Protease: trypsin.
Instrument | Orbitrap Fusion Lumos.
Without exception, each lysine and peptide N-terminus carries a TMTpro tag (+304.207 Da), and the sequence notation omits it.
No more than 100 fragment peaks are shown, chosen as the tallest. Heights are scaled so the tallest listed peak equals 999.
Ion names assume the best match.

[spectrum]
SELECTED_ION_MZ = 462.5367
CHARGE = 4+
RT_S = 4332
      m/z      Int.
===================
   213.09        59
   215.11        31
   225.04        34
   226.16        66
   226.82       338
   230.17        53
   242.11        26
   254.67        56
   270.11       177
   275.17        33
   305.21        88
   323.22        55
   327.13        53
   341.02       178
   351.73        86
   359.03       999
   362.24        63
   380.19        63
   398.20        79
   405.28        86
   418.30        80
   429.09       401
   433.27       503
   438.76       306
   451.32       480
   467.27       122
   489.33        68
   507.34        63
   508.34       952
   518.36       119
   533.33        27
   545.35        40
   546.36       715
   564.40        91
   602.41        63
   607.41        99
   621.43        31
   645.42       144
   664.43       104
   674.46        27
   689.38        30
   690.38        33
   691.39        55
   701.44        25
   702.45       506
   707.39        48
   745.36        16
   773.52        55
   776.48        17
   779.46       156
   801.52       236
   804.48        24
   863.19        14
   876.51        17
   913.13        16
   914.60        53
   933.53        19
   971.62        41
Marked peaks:
internal PN[Deamidated] 213.09
y1++ 226.16
y2++ 254.67
internal GPN[Deamidated] 270.11
intact tag 305.21
internal GPN[Deamidated]G 327.13
b1 362.24
a2 405.28
b2 433.27
y6++ 438.76
y1 451.32
y7++ 467.27
y2 508.34
a3 518.36
b3 546.36
y3 607.41
b4 645.42
y4 664.43
b5 702.45
a6 773.52
y5 779.46
b6 801.52
y6 876.51
b7 914.60
y7 933.53
b8 971.62
Interpretation: GAIVGVIGPN[Deamidated]GVGK
Probability: 99%
Runners-up: none
Mods: deamidation on N10
Chemical formula: C71[13C]14H145N17[15N]4O23
Bond coverage: 13 of 13
Protein: Energy-dependent translational throttle protein EttA (ettA, Q6MNC7)
Species: Bdellovibrio bacteriovorus
Measured neutral mass: 1846.118 Da